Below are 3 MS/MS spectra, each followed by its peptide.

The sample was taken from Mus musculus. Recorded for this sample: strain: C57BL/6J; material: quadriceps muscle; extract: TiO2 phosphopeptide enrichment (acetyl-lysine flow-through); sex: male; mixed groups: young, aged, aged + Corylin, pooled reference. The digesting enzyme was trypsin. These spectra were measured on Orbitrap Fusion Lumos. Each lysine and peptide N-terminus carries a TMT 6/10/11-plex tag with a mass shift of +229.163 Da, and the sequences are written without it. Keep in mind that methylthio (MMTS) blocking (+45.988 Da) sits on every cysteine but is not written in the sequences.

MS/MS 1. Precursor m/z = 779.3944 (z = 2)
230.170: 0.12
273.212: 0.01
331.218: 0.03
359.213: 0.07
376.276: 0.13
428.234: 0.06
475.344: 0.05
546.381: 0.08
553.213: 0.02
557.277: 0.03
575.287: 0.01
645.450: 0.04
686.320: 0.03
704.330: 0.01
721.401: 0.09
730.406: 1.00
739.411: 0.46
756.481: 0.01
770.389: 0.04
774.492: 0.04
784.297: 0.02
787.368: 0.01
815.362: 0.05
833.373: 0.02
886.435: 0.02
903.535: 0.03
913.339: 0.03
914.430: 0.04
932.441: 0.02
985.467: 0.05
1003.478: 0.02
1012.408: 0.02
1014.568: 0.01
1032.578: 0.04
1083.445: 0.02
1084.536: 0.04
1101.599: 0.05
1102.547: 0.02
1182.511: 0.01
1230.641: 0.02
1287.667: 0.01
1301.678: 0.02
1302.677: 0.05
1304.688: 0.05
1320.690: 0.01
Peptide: ES(ph)EEEVAVK
Probability: 0.99
Other candidates: none close
Share of listed intensity explained: 71%; Backbone bonds with an ion: 8 of 8; Taxon: Mus musculus
Interpreted peaks: 230.170 (whole tag), 331.218 (a1), 359.213 (b1), 376.276 (y1), 428.234 (b2-H3PO4), 475.344 (y2), 546.381 (y3), 557.277 (b3-H3PO4), 645.450 (y4), 686.320 (b4-H3PO4), 730.406 (prec-H3PO4++), 756.481 (y5-H2O), 770.389 (prec-H2O++), 774.492 (y5), 784.297 (b4), 815.362 (b5-H3PO4), 903.535 (y6), 913.339 (b5), 914.430 (b6-H3PO4), 985.467 (b7-H3PO4), 1012.408 (b6), 1014.568 (y7-H2O), 1032.578 (y7), 1083.445 (b7), 1084.536 (b8-H3PO4), 1101.599 (y8-H3PO4), 1182.511 (b8)

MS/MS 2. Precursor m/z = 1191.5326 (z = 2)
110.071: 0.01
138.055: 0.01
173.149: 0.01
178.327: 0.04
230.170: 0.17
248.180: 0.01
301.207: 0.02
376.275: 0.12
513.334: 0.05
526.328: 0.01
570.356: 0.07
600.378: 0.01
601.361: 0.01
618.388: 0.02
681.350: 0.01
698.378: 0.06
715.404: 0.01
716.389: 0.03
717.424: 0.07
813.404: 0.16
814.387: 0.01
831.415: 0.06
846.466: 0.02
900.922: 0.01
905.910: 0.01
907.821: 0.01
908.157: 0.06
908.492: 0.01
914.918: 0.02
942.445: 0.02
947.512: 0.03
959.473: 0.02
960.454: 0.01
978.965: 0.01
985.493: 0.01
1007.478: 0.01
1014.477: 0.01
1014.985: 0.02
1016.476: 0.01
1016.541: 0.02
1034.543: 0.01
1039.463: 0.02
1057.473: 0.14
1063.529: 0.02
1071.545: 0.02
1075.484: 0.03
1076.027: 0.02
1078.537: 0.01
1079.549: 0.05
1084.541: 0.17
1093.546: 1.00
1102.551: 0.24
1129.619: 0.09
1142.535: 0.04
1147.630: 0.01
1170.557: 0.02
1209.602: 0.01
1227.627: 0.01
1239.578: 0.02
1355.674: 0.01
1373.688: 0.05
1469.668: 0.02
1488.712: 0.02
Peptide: AS(ph)RGDDEDIS(ph)TEFGHK
Probability: 0.85
Other candidates: none close
Share of listed intensity explained: 35%; Backbone bonds with an ion: 7 of 15; Taxon: Mus musculus
Interpreted peaks: 110.071 (imm. H), 230.170 (whole tag), 301.207 (b1), 376.275 (y1), 513.334 (y2), 526.328 (b3-H3PO4), 570.356 (y3), 698.378 (b5-H3PO4), 717.424 (y4), 813.404 (b6-H3PO4), 846.466 (y5), 942.445 (b7-H3PO4), 947.512 (y6), 1016.541 (y7-H3PO4), 1057.473 (b8-H3PO4), 1129.619 (y8-H3PO4), 1142.535 (prec-H3PO4++), 1170.557 (b9-H3PO4), 1373.688 (y10-H3PO4), 1488.712 (y11-H3PO4)

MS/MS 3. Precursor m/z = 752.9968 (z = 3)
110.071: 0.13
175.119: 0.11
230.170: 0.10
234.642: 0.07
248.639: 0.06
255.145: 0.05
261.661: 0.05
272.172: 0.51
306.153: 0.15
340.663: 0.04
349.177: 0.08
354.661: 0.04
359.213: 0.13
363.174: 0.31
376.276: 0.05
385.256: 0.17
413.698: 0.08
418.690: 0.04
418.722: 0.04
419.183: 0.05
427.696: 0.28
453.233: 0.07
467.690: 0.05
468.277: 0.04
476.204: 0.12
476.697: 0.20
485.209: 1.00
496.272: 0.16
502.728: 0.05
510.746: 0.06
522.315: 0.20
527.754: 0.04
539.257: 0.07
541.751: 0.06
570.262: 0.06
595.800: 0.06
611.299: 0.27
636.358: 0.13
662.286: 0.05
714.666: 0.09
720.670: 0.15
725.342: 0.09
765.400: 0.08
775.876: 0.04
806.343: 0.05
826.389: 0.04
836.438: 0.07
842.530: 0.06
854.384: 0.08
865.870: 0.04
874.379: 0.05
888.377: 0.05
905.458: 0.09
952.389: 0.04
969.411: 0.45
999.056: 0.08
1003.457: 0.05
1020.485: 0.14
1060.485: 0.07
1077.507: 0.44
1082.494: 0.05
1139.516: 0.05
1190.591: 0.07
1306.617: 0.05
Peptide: EHDNEDLGDS(ph)AENHLPR
Probability: 0.99
Other candidates: none close
Share of listed intensity explained: 84%; Backbone bonds with an ion: 15 of 16; Taxon: Mus musculus
Interpreted peaks: 110.071 (imm. H), 175.119 (y1), 230.170 (whole tag), 248.639 (b2++), 255.145 (y2-NH3), 261.661 (y4++), 272.172 (y2), 306.153 (b3++), 354.661 (b4-NH3++), 359.213 (b1), 363.174 (b4++), 385.256 (y3), 418.690 (b5-H2O++), 418.722 (y7++), 419.183 (b5-NH3++), 427.696 (b5++), 453.233 (y8-H3PO4++), 468.277 (a2), 476.204 (b6-H2O++), 476.697 (b6-NH3++), 485.209 (b6++), 496.272 (b2), 510.746 (y9-H3PO4++), 522.315 (y4), 539.257 (y10-H3PO4++), 541.751 (b7++), 570.262 (b8++), 595.800 (y11-H3PO4++), 611.299 (b3), 636.358 (y5), 662.286 (b10-H3PO4++), 725.342 (b4), 765.400 (y6), 826.389 (a5), 836.438 (y7), 854.384 (b5), 905.458 (y8-H3PO4), 952.389 (b6-NH3), 969.411 (b6), 1020.485 (y9-H3PO4), 1077.507 (y10-H3PO4), 1082.494 (b7), 1139.516 (b8), 1190.591 (y11-H3PO4)